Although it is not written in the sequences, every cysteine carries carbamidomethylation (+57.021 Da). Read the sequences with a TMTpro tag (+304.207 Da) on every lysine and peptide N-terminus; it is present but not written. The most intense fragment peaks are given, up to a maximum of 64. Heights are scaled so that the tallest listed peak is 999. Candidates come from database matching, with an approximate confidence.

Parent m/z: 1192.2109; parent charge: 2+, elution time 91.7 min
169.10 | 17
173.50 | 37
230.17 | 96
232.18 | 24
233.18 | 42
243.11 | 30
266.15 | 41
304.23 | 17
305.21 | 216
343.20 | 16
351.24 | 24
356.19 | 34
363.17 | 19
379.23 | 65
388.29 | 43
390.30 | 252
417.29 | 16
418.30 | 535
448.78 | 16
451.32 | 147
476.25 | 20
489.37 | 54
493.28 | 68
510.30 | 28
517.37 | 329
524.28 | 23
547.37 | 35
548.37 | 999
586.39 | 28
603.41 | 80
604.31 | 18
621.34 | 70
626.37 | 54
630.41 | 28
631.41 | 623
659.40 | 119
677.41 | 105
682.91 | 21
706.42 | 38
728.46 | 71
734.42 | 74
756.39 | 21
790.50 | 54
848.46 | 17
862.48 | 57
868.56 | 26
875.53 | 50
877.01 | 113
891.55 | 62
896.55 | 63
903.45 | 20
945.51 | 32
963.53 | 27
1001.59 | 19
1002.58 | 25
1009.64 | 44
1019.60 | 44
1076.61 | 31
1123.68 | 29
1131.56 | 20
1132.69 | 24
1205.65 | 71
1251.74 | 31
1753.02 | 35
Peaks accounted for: 451.32 = y(1) | 548.37 = y(2) | 677.41 = y(3) | 790.50 = y(4) | 891.55 = y(5) | 1019.60 = y(6) | 1132.69 = y(7) | 1753.02 = y(13) | 877.01 = y(13)++ | 418.30 = b(1) | 517.37 = b(2) | 631.41 = b(3) | 728.46 = b(4) | 896.55 = b(6) | 1009.64 = b(7) | 1123.68 = b(8) | 1251.74 = b(9) | 659.40 = y(3)-H2O | 1001.59 = y(6)-H2O | 1002.58 = y(6)-NH3 | 390.30 = a(1) | 489.37 = a(2) | 603.41 = a(3) | 868.56 = a(6) | 169.10 = internal PA | 243.11 = internal NQ | 266.15 = internal PPA | 343.20 = internal LQT | 356.19 = internal LNQ | 379.23 = internal PPAL | 493.28 = internal PPALN | 524.28 = internal PALNQ | 621.34 = internal PPALNQ | 305.21 = cleaved tag
Peptide matches:
1) LVNPPALNQLQTLEPK (very strong, 99%)
Modified residues: only the fixed ones
Elemental formula: C96[13C]14H185N23[15N]4O30
Matched intensity: 81%
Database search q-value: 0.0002
Protein: Acyl-coenzyme A thioesterase 8 (Acot8, Q8VHK0)
Residues: 190-205
Protein's organism: Rattus norvegicus
Precursor neutral mass: 2382.407 Da
Order not shown by the fragments: P5-A6

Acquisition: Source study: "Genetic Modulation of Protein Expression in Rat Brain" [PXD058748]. Derived from Rattus norvegicus. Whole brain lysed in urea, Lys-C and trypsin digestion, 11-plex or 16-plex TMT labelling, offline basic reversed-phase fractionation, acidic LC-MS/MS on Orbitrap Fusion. Conditions of this sample: material: whole brain. Proteolysis was carried out with trypsin. Fragment spectra were generated by HCD and measured on Orbitrap Fusion.